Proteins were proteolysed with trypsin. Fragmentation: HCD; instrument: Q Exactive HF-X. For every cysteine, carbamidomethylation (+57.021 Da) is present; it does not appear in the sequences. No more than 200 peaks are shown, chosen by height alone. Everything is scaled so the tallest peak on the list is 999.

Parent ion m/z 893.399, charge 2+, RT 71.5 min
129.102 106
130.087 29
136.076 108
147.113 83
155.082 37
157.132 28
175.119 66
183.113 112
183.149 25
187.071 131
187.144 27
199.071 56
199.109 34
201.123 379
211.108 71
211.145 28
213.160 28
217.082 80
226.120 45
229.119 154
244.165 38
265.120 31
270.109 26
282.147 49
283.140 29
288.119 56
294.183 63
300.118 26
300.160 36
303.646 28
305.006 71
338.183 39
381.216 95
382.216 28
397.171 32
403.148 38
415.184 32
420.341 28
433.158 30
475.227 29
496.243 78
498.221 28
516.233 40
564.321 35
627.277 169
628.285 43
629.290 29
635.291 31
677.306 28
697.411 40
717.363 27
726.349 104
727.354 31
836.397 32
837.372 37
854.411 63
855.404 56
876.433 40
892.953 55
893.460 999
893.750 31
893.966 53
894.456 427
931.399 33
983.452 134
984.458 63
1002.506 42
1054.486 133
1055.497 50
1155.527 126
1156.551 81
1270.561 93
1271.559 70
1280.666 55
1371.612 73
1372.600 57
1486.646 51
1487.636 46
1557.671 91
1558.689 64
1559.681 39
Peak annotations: a2+ = 201.123, y5+ = 627.277, b2+ = 229.119, y8+ = 983.452, y9+ = 1054.486, int AD = 187.071, y10+ = 1155.527, y1-H2O+ = 129.102, y6+ = 726.349, y3+ = 381.216, y11+ = 1270.561, y14+ = 1557.671, y1+ = 147.113, int DT = 217.082, y4+ = 496.243, y12+ = 1371.612, b2-H2O+ = 211.108, y11+ 13C = 1271.559, y8+ 13C = 984.458, y7+ = 854.411, y2+ = 294.183, int ADT = 288.119, int DT-H2O = 199.071, y13+ = 1486.646, y9+ 13C = 1055.497, b3-H2O+ = 282.147, y5+ 13C = 628.285, b5+ = 516.233, int ADTD = 403.148, y7-NH3+ = 837.372, b3+ = 300.160, b4+ = 415.184, y7-H2O+ = 836.397, b4-H2O+ = 397.171, y6+ 13C = 727.354, int DTDT = 433.158, y5+ 13C2 = 629.290, y1-NH3+ = 130.087, y3+ 13C = 382.216, y12-H2O++ = 677.306, b5-H2O+ = 498.221, int ADT-H2O = 270.109
Sequence: EVADTDTAEQVMDSFK (99%)
Mods: none; Chemical formula: C74H116N18O31S; Calculated monoisotopic mass: 1784.7775 Da; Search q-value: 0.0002; Order taken from the database: E1-V2